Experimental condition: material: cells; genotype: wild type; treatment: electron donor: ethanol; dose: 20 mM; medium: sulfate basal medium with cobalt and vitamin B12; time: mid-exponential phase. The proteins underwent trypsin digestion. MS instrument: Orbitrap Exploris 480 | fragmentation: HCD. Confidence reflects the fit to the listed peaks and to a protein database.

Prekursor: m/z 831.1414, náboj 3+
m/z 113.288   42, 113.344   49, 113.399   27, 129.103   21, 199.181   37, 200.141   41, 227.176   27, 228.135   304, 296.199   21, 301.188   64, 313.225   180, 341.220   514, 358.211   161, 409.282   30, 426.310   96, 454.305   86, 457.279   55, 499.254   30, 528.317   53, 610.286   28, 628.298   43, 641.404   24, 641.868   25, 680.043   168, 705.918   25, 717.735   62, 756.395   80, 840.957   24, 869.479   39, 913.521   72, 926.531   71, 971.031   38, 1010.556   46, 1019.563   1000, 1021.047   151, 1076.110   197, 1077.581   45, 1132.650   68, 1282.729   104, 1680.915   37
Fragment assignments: y1-H2O = 129.10; int(II-CO) = 199.18; a3 = 200.14; int(II) = 227.18; b3 = 228.14; y3 = 301.19; a4 = 313.23; b4 = 341.22; y4 = 358.21; a5 = 426.31; b5 = 454.31; y5 = 457.28; int(PDSAK) = 499.25; y6 = 528.32; int(PDSAKE) = 628.30; y7 = 641.40; y13++ = 641.87; y14++ = 705.92; y18++ = 913.52; y10 = 926.53; y19++ = 971.03; y20-H2O++ = 1010.56; y20++ = 1019.56; y21++ = 1076.11; y22++ = 1132.65; y13 = 1282.73
First choice: GGIIIPDSAKEKPMKGEVIAVGPGK [0.99]
Modified residues: none
Error: +5.8 ppm
Intensity explained: 81%
Bonds covered: 13 of 24